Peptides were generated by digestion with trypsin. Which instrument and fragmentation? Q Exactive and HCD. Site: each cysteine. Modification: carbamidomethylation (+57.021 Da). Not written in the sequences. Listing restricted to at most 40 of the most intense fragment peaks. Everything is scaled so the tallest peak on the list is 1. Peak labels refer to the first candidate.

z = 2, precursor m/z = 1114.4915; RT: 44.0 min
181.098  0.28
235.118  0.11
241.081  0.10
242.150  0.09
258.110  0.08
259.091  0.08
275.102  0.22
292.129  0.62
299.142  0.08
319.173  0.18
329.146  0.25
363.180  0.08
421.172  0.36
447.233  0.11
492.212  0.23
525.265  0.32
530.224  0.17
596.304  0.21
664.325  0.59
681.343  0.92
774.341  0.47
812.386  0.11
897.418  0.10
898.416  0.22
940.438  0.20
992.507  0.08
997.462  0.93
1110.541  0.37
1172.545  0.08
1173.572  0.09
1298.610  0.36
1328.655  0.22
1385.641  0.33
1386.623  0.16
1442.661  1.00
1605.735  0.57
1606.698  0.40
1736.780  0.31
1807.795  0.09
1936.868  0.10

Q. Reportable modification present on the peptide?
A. No modifications to list.

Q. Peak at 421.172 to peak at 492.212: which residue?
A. The gap is 71.040, which matches alanine (A), residue mass 71.037.

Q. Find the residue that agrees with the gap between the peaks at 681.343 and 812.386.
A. Delta = 131.043; match: methionine (M) (residue mass 131.040).

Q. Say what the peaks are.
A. 319.173 is y3, 447.233 is y4, 681.343 is y6, 812.386 is y7, 940.438 is y9, 997.462 is y10, 1110.541 is y11, 1298.610 is y13, 1385.641 is y14, 1442.661 is y15, 1605.735 is y16, 1736.780 is y17, 1807.795 is y18, 1936.868 is y19, 292.129 is b2, 421.172 is b3, 492.212 is b4, 664.325 is y6-17, 275.102 is b2-17, 235.118 is int PH, 258.110 is int QE, 329.146 is int QEA, 363.180 is int PHQ

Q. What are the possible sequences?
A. YQEAMYGSGMIGGAMPHQSGR 0.99

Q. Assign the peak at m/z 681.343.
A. The peak at m/z 681.343 comes from y6, that is, the last 6 residues (PHQSGR), charge 1+.

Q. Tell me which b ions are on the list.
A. b2, b3 and b4.

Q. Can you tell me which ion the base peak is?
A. m/z 1442.661 represents y15, namely the last 15 residues (GSGMIGGAMPHQSGR), charge 1+.